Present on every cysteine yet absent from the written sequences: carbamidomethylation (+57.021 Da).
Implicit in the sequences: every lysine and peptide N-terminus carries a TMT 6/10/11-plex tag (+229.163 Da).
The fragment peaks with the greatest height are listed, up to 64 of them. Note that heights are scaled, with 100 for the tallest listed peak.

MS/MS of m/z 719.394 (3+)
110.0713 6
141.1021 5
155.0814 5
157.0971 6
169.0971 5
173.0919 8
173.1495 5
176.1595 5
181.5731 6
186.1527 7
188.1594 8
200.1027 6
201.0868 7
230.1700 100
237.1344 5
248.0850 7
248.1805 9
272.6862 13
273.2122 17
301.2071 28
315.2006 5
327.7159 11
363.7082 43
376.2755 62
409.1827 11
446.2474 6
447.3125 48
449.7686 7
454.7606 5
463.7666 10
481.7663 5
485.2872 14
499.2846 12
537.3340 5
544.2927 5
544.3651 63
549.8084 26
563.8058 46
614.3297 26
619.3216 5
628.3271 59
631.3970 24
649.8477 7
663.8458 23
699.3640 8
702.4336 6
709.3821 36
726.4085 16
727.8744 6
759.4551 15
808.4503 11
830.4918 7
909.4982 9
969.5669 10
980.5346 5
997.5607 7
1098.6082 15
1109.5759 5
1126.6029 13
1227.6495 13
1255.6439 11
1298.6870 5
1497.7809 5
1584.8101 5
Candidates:
- APRGDVTAEEAAGASPAK (0.99)
Modified residues: only the fixed ones; Formula: C86[13C]8H156N24[15N]2O31; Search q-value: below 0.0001; Protein: MARCKS-related protein (Marcksl1, P28667); Species: Mus musculus; Measured neutral mass: 2155.160 Da
Interpreted peaks:
whole tag	230.1700
y3	544.3651
y1	376.2755
b10^2	628.3271
y2	447.3125
b9^2	563.8058
b5^2	363.7082
b5-17	709.3821
b1	301.2071
y4	631.3970
b11^2	663.8458
a1	273.2122
b5	726.4085
a9	1098.6082
y6	759.4551
b9	1126.6029
a10	1227.6495
y3^2	272.6862
b8^2	499.2846
b6-17	808.4503
b10	1255.6439
a8	969.5669
b7^2	463.7666
b7-17	909.4982
internal TA	173.0919
b12^2	699.3640
y7	830.4918
internal AE	201.0868
b8	997.5607
b13^2	727.8744
internal AAG	200.1027
y5	702.4336
b8-17	980.5346
internal TA-18	155.0814
internal PA-28	141.1021
b9-17	1109.5759
b10-18^2	619.3216
internal PA	169.0971
b7-18^2	454.7606
y15-18	1584.8101
b3-17	537.3340

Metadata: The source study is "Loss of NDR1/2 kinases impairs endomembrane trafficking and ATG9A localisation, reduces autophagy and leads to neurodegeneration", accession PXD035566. The sample under study is from Mus musculus. The sample: strain: C57BL/6J background; material: hippocampus; time: postnatal day 20; extract: total proteome (phospho-enrichment flow-through), high-pH reversed-phase fraction; tmt mix: 5 control and 5 Ndr1/2 double knockout hippocampi; fraction: high-pH fraction 4. Enzyme: trypsin. Acquisition: HCD on Orbitrap Eclipse.